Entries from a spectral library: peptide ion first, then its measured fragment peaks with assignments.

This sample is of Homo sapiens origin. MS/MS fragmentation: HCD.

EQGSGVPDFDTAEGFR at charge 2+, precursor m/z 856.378
129.066	292
129.102	168
136.075	169
147.076	121
213.086	175 int(PD)
223.072	114
229.117	279
240.097	834 b2-H2O
241.080	137 b2-NH3
258.106	261 b2
273.155	187
284.008	232
297.119	600 b3-H2O
298.630	133
301.148	150 int(GSGV)
305.764	133
311.170	130
313.111	149
325.184	194
366.137	220
376.150	157
379.207	475 y3
382.244	126
384.187	746
406.132	182
412.180	566
419.760	131
423.160	1721
430.194	301
438.112	135
441.173	702 b5-H2O
454.445	147
454.976	230
465.961	199
478.980	132
496.990	522
508.245	173 y4
509.990	1100
512.246	504
513.228	305
523.209	140
530.259	220 a6
539.214	203
540.239	570 b6-H2O
541.228	140 b6-NH3
558.247	304 b6
577.755	765 y10++
590.900	259
638.284	170 b7-NH3
680.334	656 y6
685.296	181
795.363	197 y7
798.383	1002
942.431	1038 y8
961.428	544
1057.472	185 y9
1154.509	10000 y10
1310.603	276 y12
1454.649	917 y14
1455.674	182
1473.770	176
1702.507	216
Estimated confidence: near certain

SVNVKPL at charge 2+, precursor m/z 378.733
114.091	673 y1-H2O
129.102	4895
141.101	208
159.112	10000 a2
169.096	264 b2-H2O
175.118	131
186.123	1656 int(VN-CO)
187.107	1580 b2
214.118	1864 int(VN)
226.154	222 int(KP)
228.169	271 int(VK)
229.154	2052 y2
238.154	309
268.656	124
301.149	288 b3
308.159	120
325.185	380
339.238	136 y3-H2O
342.212	666 int(NVK)
357.248	1248 y3
439.265	159 int(NVKP)
456.316	271 y4
529.344	110
531.288	148
553.335	304 y5-NH3
570.358	2125 y5
643.384	164
Estimated confidence: very likely

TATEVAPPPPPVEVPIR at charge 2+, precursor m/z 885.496
126.055	469
175.119	771 y1
195.113	714 int(PP)
201.124	446
215.139	735
226.119	446
231.098	619 int(TE)
233.165	422
240.134	1125
256.129	435 b3-H2O
258.145	614
261.158	561
272.173	541
314.207	824
327.167	588
330.165	577 int(TEV)
375.199	691
383.191	477
385.171	995 b4-H2O
401.204	498 int(ATEV)
403.180	869 b4
434.240	950
453.774	880 y8++
456.205	750
466.230	406
484.242	932 b5-H2O
484.324	639 y4
486.234	480
487.298	447
502.306	2444 y9++
503.248	732
537.266	816
550.828	2152 y10++
555.278	1503 b6-H2O
573.288	614 b6
599.354	4702 y11++
602.327	811
616.342	458
687.379	909
753.892	432
754.394	1093
758.413	739
800.461	393
802.420	521
802.922	1271
809.489	479 y7
865.480	1114
887.496	1044
889.462	526
905.489	511
906.539	680 y8
915.466	632
976.530	499
1003.592	1504 y9
1052.581	3057
1100.645	2212 y10
1104.573	442
1136.514	535
1197.699	10000 y11
1199.687	5381
1251.535	1002
1268.737	2069 y12
1412.772	593
1441.868	424
Estimated confidence: near certain

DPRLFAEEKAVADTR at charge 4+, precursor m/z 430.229
120.081	9664 imm(F)
129.103	3505
133.086	408
143.118	294
158.093	278 y1-NH3
167.580	365
173.093	447 int(AE-CO)
175.119	562 y1
185.095	434 b3++
201.087	949 int(AE)
210.149	278
227.643	557
232.635	376 b4-H2O++
240.135	1498
243.663	812
245.139	337
254.161	1695 int(PR)
259.140	371 y2-NH3
262.653	282
276.167	10000 y2
276.728	919
283.175	361
301.177	2709
339.250	775
340.259	779
350.692	270 b6++
367.246	3222 int(PRL)
369.188	1314 b3
380.719	537 y7++
391.194	1807 y3
401.471	280 y14++++
422.203	263
436.235	652 y8-H2O++
440.215	850
445.243	713 y8++
454.278	297 a4
458.229	394
462.232	2881 y4
482.273	2409 b4
486.326	522
500.757	1535 y9-H2O++
509.763	640 y9++
512.784	672
514.315	2147 int(PRLF)
521.788	1097
529.260	476
534.959	261 y14+++
536.278	272 y10-H2O++
545.281	2144 y10++
561.300	2171 y5
569.320	267
585.352	832 int(PRLFA)
618.813	276 y11++
629.341	742 b5
632.338	3817 y6
700.378	333 b6
714.394	419 int(PRLFAE)
725.345	346
743.357	279
760.431	867 y7
814.396	559
843.436	632
860.457	312
889.475	598 y8
Estimated confidence: near certain

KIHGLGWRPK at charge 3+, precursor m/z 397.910
110.065	356
110.072	7549 imm(H)
120.081	482
129.103	4734 y1-H2O
130.087	605 y1-NH3
136.076	523
143.119	1595
147.114	625 y1
159.092	1270 imm(W)
166.062	1088
167.093	436 int(HG-CO)
181.614	959 b3-NH3++
195.089	3372 int(HG)
197.166	2405
210.125	407 b4-NH3++
216.114	474 int(GW-CO)
221.139	406
223.156	376 int(IH-CO)
224.158	514
224.177	374 b2-H2O
226.156	637 y2-H2O
233.140	895
234.124	1298
237.991	637
244.110	924 int(GW)
244.167	564 y2
251.151	2783 int(IH)
252.670	2346
261.136	467
261.183	2253
272.173	458
279.145	365
281.982	510
290.162	1313
295.014	1421
305.993	4597
308.174	1895 int(IHG)
322.189	1005 y5++
326.162	348
336.168	4585
351.204	392
362.218	344 b3-NH3
383.242	494 y3-NH3
400.211	3315 int(GWR)
400.269	2152 y3
411.726	1412
419.242	358 b4-NH3
436.269	366 b4
458.255	482
475.772	3406 y8++
513.288	433
514.798	522 b9-NH3++
515.277	3242
532.318	427 y9++
570.318	552
586.354	1841 y4
625.354	569
626.346	1437 y5-NH3
628.356	364
643.371	10000 y5
685.380	1953
756.459	2200 y6
796.447	381 y7-NH3
813.478	6958 y7
Estimated confidence: near certain

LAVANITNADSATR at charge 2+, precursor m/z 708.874
101.071	1185
104.053	1108
110.072	3943
120.081	3152
129.102	2463
133.043	2104
136.076	1284
147.113	1801
157.133	1243 a2
171.077	950
171.113	1323
173.129	969
175.119	2339 y1
183.113	1055
185.128	5034 b2
185.165	1382
186.088	1581
200.140	909
201.124	866
218.059	1037
228.134	1261
239.175	1238
261.091	940
262.085	1079
284.197	3062 b3
285.156	1534 int(VAN)
303.177	913
320.171	2032
331.108	1192
331.198	2031
388.164	1030
404.104	1094
419.238	1174
422.115	1656
425.742	1593
434.235	1974 y4
452.252	1418 b5-NH3
469.276	1046 b5
519.292	2181
548.282	1215
549.267	1213 y5
620.303	1497 y6
658.335	1469
690.355	1055
700.350	963
703.038	2490
703.374	2866
703.708	1975
704.363	1831
704.692	1562
710.699	2505
734.342	2291 y7
769.384	1951
835.389	10000 y8
868.461	925
894.446	4292
943.491	1565
948.474	2822 y9
949.465	1427
971.497	873
997.507	1074
1062.516	3560 y10
1084.588	1204
1133.554	3428 y11
Estimated confidence: near certain